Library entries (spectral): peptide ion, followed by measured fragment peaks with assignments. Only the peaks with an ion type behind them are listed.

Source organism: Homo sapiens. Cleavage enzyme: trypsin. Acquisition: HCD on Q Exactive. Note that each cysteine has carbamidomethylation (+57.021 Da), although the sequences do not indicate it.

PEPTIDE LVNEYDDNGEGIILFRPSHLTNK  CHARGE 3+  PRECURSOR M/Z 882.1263
226.083 13 internal GEG-H2O
244.094 29 internal GEG
261.157 14 y2+
748.452 34 y13++
796.432 24 y7+
841.479 45 y15++
876.455 26 prec-NH3+++
898.508 49 y16++
947.486 49 y17-NH3++
952.516 36 y8+
956.005 52 y17++
1004.509 19 y18-H2O++
1005.010 28 y18-NH3++
1013.516 100 y18++
1086.539 27 y19-NH3++
1095.043 82 y19++
1150.557 13 y20-H2O++
1151.074 14 y20-NH3++
1208.105 22 y21-NH3++
1216.586 54 y21++
1325.781 34 y11+
1495.850 22 y13+
Estimated probability: 0.99

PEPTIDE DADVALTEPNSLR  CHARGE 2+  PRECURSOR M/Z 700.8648
102.056 13 immonium E
143.120 21 internal VA-CO
171.115 21 internal VA
173.130 10 internal SL-CO
175.121 25 y1+
187.074 27 b2+
201.126 11 internal SL
227.107 8 internal EP
286.142 14 internal ADV
302.101 100 b3+
373.174 19 a4+
401.171 26 b4+
472.209 31 b5+
585.296 9 b6+
586.337 64 y5+
691.856 9 prec-H2O++
715.381 27 y6+
816.430 81 y7+
929.513 91 y8+
1000.554 79 y9+
Estimated probability: 0.99